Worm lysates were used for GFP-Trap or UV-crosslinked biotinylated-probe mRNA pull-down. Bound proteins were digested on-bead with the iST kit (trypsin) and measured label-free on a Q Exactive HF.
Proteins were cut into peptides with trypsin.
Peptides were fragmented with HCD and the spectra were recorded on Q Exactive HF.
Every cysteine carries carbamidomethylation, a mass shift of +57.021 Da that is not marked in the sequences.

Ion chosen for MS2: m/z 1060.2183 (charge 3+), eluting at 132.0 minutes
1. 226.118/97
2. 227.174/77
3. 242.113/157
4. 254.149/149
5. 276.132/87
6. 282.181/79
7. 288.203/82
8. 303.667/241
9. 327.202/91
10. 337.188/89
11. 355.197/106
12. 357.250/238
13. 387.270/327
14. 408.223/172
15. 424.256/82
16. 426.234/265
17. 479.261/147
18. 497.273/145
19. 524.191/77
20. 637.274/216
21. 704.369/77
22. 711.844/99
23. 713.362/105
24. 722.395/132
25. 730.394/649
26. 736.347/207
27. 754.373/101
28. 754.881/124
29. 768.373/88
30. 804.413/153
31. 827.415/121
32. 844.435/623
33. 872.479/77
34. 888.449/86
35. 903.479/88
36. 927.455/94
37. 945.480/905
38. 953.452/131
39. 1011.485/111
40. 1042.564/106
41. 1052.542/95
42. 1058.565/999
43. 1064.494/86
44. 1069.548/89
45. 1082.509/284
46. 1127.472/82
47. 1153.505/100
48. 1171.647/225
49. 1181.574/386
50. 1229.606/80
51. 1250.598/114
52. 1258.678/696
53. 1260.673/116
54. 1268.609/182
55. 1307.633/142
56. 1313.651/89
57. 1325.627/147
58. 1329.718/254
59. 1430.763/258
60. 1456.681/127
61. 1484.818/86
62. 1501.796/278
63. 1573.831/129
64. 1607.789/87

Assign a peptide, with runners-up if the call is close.
ECPHIVFQAVSGPLAAATASILTNPMDVIR
Confidence: high, 99%
Other candidates: none

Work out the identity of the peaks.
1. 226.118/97 ?
2. 227.174/77 internal IL
3. 242.113/157 internal SGP
4. 254.149/149 ?
5. 276.132/87 internal FQ
6. 282.181/79 internal PLA
7. 288.203/82 y2
8. 303.667/241 ?
9. 327.202/91 internal LAAA
10. 337.188/89 ?
11. 355.197/106 internal SGPL
12. 357.250/238 ?
13. 387.270/327 y3
14. 408.223/172 ?
15. 424.256/82 internal PLAAA
16. 426.234/265 internal LTNP
17. 479.261/147 ?
18. 497.273/145 ?
19. 524.191/77 b4
20. 637.274/216 b5
21. 704.369/77 ?
22. 711.844/99 b13²⁺
23. 713.362/105 y6-NH3
24. 722.395/132 internal PHIVFQ
25. 730.394/649 y6
26. 736.347/207 b6
27. 754.373/101 ?
28. 754.881/124 ?
29. 768.373/88 ?
30. 804.413/153 ?
31. 827.415/121 ?
32. 844.435/623 y7
33. 872.479/77 ?
34. 888.449/86 ?
35. 903.479/88 ?
36. 927.455/94 ?
37. 945.480/905 y8
38. 953.452/131 ?
39. 1011.485/111 ?
40. 1042.564/106 ?
41. 1052.542/95 ?
42. 1058.565/999 y9
43. 1064.494/86 b9-H2O
44. 1069.548/89 ?
45. 1082.509/284 b9
46. 1127.472/82 ?
47. 1153.505/100 ?
48. 1171.647/225 y10
49. 1181.574/386 b10
50. 1229.606/80 ?
51. 1250.598/114 b11-H2O
52. 1258.678/696 y11
53. 1260.673/116 ?
54. 1268.609/182 b11
55. 1307.633/142 ?
56. 1313.651/89 ?
57. 1325.627/147 b12
58. 1329.718/254 y12
59. 1430.763/258 y13
60. 1456.681/127 ?
61. 1484.818/86 ?
62. 1501.796/278 y14
63. 1573.831/129 ?
64. 1607.789/87 ?

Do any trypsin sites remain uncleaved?
None present.